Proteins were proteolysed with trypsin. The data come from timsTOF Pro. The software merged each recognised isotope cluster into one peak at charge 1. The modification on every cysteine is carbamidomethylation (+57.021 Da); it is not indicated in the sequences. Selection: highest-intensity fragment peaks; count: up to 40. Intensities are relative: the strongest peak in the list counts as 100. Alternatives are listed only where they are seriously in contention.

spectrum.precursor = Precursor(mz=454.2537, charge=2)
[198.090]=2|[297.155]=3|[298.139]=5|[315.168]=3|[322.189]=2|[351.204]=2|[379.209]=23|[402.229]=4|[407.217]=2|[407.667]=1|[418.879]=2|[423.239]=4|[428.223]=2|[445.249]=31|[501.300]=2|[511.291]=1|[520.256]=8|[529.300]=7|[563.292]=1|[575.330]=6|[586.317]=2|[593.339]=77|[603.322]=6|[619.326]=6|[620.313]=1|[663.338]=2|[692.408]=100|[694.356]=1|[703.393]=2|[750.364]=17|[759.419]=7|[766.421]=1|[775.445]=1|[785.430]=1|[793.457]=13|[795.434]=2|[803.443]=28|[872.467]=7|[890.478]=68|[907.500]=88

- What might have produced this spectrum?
  NTVK(hib)GFR
Posterior probability: 0.90

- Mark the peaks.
  322.189 y2 | 379.209 y3 | 593.339 y4 | 692.408 y5 | 793.457 y6 | 315.168 b3 | 529.300 b4 | 586.317 b5 | 575.330 y4-H2O | 775.445 y6-H2O | 198.090 b2-H2O | 297.155 b3-H2O | 298.139 b3-NH3 | 511.291 b4-H2O | 501.300 a4 | 445.249 parent-H2O^2 | 907.500 parent